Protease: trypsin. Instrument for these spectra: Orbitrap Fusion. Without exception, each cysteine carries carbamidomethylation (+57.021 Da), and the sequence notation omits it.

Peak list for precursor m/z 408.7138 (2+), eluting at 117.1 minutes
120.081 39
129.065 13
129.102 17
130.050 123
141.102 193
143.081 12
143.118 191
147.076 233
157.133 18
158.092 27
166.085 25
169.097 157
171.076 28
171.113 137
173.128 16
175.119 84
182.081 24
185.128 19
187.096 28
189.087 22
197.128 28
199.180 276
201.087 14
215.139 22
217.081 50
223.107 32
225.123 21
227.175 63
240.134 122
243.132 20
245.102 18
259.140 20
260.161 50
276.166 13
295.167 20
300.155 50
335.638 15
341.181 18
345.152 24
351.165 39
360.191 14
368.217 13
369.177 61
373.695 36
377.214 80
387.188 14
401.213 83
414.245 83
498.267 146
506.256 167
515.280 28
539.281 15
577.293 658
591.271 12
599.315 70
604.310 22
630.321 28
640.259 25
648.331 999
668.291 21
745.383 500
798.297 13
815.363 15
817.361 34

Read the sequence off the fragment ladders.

Precursor: m/z 408.7138; charge: 2+; neutral mass: 815.413 Da.

Take water plus a proton (19.018) as the start and read the y series from the C-terminus:
y1 175.119: +156.101 = R
y2 276.166: +101.047 = T
y3 377.214: +101.048 = T
y4 506.256: +129.042 = E
y5 577.293: +71.037 = A
y6 648.331: +71.038 = A
y7 745.383: +97.052 = P
Gap from the last y ion to MH+: 71.04 = A

Here is the b series, read from the N-terminus and starting from a proton (1.007):
b2 169.097: +168.090 = a mass that would fit A + P
b3 240.134: +71.037 = A

Matched to APAAETTR, 815.414 Da calc.

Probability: 99%
Peak labels:
- 141.102: a2
- 143.081: AA internal
- 158.092: y1-NH3
- 169.097: b2
- 175.119: y1
- 201.087: AE internal
- 240.134: b3
- 259.140: y2-NH3
- 276.166: y2
- 360.191: y3-NH3
- 369.177: PAAE internal
- 377.214: y3
- 506.256: y4
- 577.293: y5
- 630.321: y6-H2O
- 648.331: y6
- 745.383: y7